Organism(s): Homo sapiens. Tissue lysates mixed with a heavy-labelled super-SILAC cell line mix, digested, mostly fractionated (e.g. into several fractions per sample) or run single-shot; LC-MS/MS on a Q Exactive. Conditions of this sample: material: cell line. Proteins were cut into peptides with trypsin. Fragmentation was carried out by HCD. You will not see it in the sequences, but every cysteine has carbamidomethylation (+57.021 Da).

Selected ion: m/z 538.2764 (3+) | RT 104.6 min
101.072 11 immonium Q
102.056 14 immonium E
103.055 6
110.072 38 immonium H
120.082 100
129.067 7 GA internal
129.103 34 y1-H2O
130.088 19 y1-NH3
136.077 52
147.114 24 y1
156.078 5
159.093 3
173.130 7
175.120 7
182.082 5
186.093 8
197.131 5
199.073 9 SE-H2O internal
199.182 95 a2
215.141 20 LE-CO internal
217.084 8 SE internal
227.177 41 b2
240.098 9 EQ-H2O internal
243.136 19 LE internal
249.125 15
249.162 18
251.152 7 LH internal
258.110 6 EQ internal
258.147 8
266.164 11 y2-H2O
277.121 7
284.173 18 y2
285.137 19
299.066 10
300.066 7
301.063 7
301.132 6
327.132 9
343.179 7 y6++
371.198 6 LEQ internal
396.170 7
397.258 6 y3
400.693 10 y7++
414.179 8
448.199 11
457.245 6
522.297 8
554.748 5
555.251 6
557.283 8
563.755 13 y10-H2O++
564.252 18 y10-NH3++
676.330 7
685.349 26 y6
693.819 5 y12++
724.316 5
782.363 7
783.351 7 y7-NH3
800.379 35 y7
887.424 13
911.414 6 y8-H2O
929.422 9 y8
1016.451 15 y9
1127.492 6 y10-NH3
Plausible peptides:
#1 LLLEQSEN[Deamidated]GACLHK [confident, 99%]
Modified residues: deamidation on N8
Molecular formula: C68H113N19O24S
Calculated monoisotopic mass: 1611.7927 Da
Precursor mass error: +9.1 ppm
Matched intensity: 59%
Bonds covered: 8 of 13
Organism: Homo sapiens
Residues whose order the peaks leave open: L3-Q5, G9-C11